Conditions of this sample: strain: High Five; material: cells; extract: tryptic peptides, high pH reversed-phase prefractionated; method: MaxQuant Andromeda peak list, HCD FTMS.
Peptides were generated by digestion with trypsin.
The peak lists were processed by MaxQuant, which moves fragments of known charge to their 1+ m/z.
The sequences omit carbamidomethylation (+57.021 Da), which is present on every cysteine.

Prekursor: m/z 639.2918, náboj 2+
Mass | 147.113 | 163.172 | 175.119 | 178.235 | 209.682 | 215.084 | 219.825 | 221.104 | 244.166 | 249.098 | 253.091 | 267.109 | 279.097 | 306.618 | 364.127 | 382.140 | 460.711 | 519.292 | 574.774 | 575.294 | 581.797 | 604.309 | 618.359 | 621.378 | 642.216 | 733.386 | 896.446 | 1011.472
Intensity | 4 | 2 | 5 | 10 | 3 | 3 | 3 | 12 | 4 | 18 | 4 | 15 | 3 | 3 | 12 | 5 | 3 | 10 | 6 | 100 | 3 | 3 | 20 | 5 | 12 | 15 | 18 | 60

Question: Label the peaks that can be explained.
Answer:
y1	175.119
b2-18	249.098
b2	267.109
internal DY	279.097
b3-18	364.127
b3	382.140
y5	519.292
y10(2+)	574.774
y6	618.359
b5-18	642.216
y7	733.386
y8	896.446
y9	1011.472

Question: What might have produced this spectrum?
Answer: EHDYDVVSGTR
Assignment confidence: near certain, 99%

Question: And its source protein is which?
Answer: Dolichol-phosphate mannosyltransferase subunit 1 (LOC113494321, A0A7E5VJP1, Trichoplusia ni), residues 126 to 136.